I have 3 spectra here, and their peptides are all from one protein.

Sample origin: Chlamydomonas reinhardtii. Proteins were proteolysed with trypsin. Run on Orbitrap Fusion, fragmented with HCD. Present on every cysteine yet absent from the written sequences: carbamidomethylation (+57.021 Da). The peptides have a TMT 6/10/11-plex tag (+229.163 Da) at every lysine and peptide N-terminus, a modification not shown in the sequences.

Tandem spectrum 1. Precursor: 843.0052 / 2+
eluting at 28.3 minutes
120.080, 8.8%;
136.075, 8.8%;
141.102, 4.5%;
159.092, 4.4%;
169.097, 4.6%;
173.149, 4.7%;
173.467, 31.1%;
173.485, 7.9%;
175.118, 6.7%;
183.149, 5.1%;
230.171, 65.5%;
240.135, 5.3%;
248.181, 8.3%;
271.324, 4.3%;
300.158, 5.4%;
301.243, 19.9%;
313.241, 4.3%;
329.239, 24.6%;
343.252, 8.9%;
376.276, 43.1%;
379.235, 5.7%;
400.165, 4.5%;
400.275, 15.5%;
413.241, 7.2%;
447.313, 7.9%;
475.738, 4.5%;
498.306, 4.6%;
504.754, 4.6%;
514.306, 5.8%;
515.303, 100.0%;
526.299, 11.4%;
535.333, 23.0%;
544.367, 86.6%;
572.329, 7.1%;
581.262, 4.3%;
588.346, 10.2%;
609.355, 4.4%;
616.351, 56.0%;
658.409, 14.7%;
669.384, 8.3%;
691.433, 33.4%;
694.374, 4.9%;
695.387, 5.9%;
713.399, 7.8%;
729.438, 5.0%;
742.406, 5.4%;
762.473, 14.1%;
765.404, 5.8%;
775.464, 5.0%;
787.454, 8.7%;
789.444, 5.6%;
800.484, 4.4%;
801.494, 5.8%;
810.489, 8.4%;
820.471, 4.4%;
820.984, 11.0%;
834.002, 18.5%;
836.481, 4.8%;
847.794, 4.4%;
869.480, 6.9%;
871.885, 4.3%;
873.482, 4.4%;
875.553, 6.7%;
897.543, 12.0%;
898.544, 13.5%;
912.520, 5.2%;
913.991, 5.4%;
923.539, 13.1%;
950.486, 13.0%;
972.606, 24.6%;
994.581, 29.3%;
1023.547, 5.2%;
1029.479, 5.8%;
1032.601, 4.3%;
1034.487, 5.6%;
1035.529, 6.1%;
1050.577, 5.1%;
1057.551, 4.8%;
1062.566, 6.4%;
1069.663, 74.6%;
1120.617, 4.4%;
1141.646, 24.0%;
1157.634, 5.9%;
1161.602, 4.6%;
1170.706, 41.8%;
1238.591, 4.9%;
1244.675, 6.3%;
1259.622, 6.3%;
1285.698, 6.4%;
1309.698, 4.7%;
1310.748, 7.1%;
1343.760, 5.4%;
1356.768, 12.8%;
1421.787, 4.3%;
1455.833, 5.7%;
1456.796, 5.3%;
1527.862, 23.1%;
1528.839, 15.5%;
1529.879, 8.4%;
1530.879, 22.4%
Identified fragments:
* 376.28 = y1
* 447.31 = y2
* 544.37 = y3
* 691.43 = y4
* 762.47 = y5
* 875.55 = y6
* 972.61 = y7
* 1069.66 = y8
* 535.33 = y8++
* 1170.71 = y9
* 1356.77 = y11
* 329.24 = b1
* 400.28 = b2
* 515.30 = b3
* 616.35 = b4
* 713.40 = b5
* 923.54 = b7
* 994.58 = b8
* 1141.65 = b9
* 695.39 = b5-H2O
* 301.24 = a1
* 834.00 = p-H2O++
* 141.10 = internal PA-CO
* 169.10 = internal PA
* 379.24 = internal PPLA
* 526.30 = internal PPLAF
* 120.08 = Imm-F
* 230.17 = cleaved tag
Potential peptides:
1. VADTPPLAFPAK (confidence 99%)

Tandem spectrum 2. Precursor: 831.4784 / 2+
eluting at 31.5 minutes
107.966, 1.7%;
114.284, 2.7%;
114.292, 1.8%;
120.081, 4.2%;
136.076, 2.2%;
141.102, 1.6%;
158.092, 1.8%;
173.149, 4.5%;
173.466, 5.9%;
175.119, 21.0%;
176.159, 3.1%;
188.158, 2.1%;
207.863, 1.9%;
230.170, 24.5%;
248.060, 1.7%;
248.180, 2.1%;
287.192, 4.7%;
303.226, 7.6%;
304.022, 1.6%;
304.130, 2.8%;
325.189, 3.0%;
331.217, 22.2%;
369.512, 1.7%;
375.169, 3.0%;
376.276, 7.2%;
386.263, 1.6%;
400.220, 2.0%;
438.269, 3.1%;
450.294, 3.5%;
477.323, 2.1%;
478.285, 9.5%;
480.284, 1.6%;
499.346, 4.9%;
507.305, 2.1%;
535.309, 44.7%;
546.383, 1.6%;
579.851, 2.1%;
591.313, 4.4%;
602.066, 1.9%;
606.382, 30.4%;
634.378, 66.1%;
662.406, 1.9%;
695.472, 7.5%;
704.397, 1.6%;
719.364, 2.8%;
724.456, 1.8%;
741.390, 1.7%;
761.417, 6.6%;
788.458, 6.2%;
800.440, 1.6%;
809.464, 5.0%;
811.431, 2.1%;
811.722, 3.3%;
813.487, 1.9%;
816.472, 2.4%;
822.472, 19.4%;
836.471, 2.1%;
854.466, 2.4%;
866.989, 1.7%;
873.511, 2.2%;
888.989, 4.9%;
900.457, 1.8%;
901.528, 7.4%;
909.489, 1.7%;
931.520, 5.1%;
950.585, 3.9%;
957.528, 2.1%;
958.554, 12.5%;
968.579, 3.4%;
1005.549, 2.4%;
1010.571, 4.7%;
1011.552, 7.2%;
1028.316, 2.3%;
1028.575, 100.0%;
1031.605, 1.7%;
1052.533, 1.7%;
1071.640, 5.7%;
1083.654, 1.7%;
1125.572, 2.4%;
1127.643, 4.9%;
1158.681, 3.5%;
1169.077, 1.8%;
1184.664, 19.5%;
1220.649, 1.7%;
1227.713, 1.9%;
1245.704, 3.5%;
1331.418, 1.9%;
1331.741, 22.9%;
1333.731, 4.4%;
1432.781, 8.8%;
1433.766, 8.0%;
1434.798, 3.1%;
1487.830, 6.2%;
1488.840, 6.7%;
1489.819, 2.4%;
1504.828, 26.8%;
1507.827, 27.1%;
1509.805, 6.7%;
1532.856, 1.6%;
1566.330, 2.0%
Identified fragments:
* 175.12 = y1
* 591.31 = y5
* 704.40 = y6
* 761.42 = y7
* 931.52 = y9
* 1028.58 = y10
* 1127.64 = y11
* 1184.66 = y12
* 1331.74 = y13
* 331.22 = b1
* 478.29 = b2
* 535.31 = b3
* 634.38 = b4
* 788.46 = b6
* 901.53 = b7
* 958.55 = b8
* 1071.64 = b9
* 1158.68 = b10
* 1245.70 = b11
* 1487.83 = b13
* 158.09 = y1-NH3
* 400.22 = y3-NH3
* 1010.57 = y10-H2O
* 1011.55 = y10-NH3
* 303.23 = a1
* 450.29 = a2
* 606.38 = a4
* 822.47 = p-H2O++
* 325.19 = internal PGLG
* 438.27 = internal PGLGI
* 120.08 = Imm-F
* 230.17 = cleaved tag
* 1488.84 = b13 isotope
Potential peptides:
1. TFGVPGLGISSLER (confidence 99%)

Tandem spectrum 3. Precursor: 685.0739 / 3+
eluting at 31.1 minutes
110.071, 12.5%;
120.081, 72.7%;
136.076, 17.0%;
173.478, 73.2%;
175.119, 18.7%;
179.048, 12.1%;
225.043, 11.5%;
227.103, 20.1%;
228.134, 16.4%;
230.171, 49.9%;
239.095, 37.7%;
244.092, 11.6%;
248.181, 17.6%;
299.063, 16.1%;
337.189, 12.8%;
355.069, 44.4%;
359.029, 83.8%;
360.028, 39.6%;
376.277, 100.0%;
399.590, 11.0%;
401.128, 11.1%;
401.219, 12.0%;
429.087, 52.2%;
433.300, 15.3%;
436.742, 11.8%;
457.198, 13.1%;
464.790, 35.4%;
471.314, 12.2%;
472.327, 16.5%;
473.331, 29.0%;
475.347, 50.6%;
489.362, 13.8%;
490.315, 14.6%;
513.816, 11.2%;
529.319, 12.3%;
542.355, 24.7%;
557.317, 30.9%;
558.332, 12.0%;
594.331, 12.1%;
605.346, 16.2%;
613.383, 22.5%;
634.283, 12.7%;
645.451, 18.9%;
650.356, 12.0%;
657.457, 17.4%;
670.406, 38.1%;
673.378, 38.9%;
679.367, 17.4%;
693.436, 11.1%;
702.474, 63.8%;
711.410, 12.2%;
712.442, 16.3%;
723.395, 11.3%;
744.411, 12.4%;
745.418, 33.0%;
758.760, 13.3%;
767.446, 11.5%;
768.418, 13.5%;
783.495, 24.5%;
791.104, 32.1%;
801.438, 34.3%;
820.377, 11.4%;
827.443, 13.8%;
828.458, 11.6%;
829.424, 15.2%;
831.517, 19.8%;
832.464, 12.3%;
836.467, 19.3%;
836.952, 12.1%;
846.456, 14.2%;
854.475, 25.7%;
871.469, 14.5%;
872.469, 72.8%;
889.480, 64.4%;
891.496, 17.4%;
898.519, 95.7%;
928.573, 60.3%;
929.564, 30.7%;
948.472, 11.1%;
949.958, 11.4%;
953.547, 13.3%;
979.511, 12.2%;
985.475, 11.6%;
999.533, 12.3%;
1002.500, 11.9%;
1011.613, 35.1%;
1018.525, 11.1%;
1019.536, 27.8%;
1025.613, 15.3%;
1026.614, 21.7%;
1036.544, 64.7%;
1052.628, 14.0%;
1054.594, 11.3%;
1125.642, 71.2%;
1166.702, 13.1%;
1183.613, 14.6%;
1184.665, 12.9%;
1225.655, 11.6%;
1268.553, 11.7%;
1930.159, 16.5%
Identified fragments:
* 376.28 = y1
* 475.35 = y2
* 645.45 = y4
* 702.47 = y5
* 831.52 = y6
* 928.57 = y7
* 464.79 = y7++
* 471.31 = b2
* 542.36 = b3
* 613.38 = b4
* 670.41 = b5
* 783.50 = b6
* 898.52 = b7
* 1011.61 = b8
* 1125.64 = b9
* 228.13 = internal GGL
* 244.09 = internal EGG
* 230.17 = cleaved tag
Potential peptides:
1. LQAAGLDLNPEGGLVK (confidence 99%)

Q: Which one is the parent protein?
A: 2-oxoadipate dioxygenase/decarboxylase (CHLRE_07g342800v5, A0A2K3DKL5).

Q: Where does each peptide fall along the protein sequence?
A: TFGVPGLGISSLER (111-124), VADTPPLAFPAK (134-145), LQAAGLDLNPEGGLVK (294-309).

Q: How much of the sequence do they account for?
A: The covered part amounts to 42 of 393 residues (11%).